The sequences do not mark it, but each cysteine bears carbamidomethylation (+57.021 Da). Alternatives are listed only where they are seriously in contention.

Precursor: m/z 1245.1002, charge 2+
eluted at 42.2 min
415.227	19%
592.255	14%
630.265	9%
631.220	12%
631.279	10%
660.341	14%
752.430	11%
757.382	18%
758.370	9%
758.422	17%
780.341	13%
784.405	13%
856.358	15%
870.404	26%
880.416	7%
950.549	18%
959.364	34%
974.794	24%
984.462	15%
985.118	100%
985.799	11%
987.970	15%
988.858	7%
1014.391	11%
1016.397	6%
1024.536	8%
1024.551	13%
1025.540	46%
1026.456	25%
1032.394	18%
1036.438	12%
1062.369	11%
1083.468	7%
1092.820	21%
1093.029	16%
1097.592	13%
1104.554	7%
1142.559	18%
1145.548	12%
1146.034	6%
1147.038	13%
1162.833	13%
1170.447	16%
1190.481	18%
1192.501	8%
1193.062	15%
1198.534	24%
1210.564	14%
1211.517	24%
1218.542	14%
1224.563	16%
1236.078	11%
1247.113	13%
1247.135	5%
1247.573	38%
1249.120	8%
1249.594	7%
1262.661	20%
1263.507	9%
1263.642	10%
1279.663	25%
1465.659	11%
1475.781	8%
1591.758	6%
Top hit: LSQADDPDDGPVPGTPGLPGSTGNPK (good)
Calculated mass: 2488.1718 Da; Error: +5.7 ppm; Bonds covered: 8 of 25; Taxon: Homo sapiens; Measured neutral mass: 2488.186 Da; Cleavage: one end was not made by the enzyme
Fragment ions:
415.227: y4+
660.341: y7+
757.382: y8+
1024.536: y11+
1279.663: y14+
1475.781: y16+
987.970: y21++
630.265: b6+
1014.391: b10+
1465.659: b15+
1192.501: b12-H2O+
1236.078: precursor-H2O++

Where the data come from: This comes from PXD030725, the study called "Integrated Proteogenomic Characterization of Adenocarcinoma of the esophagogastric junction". The sample derives from Homo sapiens. Recorded for this sample: material: esophagogastric junction tissue. Cleavage enzyme: trypsin. Instrument | autoflex.